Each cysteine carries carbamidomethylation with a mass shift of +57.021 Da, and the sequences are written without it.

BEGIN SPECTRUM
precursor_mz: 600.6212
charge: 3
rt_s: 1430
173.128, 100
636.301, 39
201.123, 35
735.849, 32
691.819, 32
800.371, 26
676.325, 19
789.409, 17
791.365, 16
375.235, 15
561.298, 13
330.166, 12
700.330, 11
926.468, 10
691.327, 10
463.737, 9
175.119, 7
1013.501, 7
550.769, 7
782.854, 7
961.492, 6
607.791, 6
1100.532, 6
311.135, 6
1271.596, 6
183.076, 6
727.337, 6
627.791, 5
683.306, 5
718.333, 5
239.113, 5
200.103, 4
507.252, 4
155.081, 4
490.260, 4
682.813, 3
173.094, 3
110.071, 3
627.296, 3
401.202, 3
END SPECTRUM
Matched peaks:
175.119  y1 +R
375.235  y3 +TV
490.260  y4 +D
561.298  y5 +A
676.325  y6 +D
789.409  y7 +L
926.468  y8 +H
463.737  y8^2
1013.501  y9 +S
507.252  y9^2
1100.532  y10 +S
550.769  y10^2
607.791  y11^2 +N
1271.596  y12 +G
636.301  y12^2
735.849  y14^2 +AQ
800.371  y15^2 +E
201.123  b2 +SL
330.166  b3 +E
401.202  b4 +A
700.330  b7 +QGN
627.296  y12-H2O^2
627.791  y12-NH3^2
691.327  y13-H2O^2
691.819  y13-NH3^2
727.337  y14-NH3^2
791.365  y15-H2O^2
173.128  a2
200.103  internal AQ
110.071  imm(H)
What it could be:
#1 SLEAQGNSSHLDADTVR (confidence 0.99)
Formula: C72H118N24O30; Monoisotopic mass: 1798.8446 Da; Explained intensity: 90%; Precursor neutral mass: 1798.842 Da

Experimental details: Sample conditions: run type: standard. Method used for fragmentation: HCD. No biological sample was used; the peptides were synthesised.